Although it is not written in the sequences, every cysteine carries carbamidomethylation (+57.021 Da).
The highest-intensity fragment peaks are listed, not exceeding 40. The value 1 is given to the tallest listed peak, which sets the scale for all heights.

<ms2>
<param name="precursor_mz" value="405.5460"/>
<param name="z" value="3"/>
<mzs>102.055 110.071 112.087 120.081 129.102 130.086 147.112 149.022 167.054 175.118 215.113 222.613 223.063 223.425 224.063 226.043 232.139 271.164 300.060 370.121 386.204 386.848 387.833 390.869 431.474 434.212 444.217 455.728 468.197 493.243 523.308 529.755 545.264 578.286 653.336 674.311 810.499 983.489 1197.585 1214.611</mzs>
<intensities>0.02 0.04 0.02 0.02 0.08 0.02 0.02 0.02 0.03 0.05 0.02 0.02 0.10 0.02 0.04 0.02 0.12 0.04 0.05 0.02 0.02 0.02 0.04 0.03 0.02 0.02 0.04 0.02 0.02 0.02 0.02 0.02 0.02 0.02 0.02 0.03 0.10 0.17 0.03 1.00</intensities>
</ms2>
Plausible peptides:
* RRLDETPDGR (0.99)
Modifications: none | Molecular formula: C48H83N19O18 | Explained intensity: 67% | Bond coverage: 6 of 9 | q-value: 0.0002 | Taxon: Homo sapiens | Neutral mass: 1213.616 Da | Stretches of unproven order: R2-D4, P7-D8
Ions assigned: 102.055 E immonium, 112.087 R-NH3 immonium, 175.118 y1, 215.113 y2-NH3, 222.613 y4 2+, 232.139 y2, 271.164 b4 2+, 386.204 b6 2+, 444.217 y4, 523.308 b4-H2O, 529.755 y9 2+, 545.264 y5, 653.336 b5-NH3, 674.311 y6, 983.489 b8, 1214.611 prec

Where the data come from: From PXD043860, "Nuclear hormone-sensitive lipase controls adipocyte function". The sample originates from Homo sapiens. The proteins were cleaved with trypsin. The data come from Q Exactive. Processing: isotope clusters collapsed and converted to charge 1; other peaks left as measured.